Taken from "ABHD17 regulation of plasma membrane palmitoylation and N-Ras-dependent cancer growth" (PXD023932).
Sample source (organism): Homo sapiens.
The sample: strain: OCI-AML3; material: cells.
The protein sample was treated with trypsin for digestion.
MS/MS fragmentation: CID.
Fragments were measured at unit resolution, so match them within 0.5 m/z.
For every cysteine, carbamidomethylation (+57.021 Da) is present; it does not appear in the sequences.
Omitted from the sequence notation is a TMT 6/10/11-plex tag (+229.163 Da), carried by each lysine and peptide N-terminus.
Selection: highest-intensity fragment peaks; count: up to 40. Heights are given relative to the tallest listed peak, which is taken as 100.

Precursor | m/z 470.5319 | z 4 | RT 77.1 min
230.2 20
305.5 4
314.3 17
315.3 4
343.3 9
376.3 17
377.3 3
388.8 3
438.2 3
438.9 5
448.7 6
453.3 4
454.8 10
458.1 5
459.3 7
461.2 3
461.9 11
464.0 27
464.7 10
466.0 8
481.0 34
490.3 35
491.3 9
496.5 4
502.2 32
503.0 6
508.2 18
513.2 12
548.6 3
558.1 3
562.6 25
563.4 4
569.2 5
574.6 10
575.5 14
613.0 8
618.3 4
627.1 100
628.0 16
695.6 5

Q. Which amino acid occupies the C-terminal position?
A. K = lysine.

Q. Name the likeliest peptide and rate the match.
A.
1) IPYKYEHNK: 0.95

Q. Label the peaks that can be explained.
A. 314.3 (y3++), 343.3 (b1), 376.3 (y1), 377.3 (y1 13C), 481.0 (b4++ or y7+++), 490.3 (y2), 491.3 (y2 13C), 502.2 (b8+++), 513.2 (y8+++), 562.6 (b5++), 575.5 (a3), 627.1 (b6++), 695.6 (b7++)

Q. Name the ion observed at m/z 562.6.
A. m/z: 562.6 | Ion: b5++ | Description: the first 5 residues (IPYKY), charge 2+

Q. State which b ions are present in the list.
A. b1, b5, b6, b7 and b8.

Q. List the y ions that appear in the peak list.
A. y1, y2, y3 and y8.

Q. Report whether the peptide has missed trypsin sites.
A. 1 left uncut: after K4.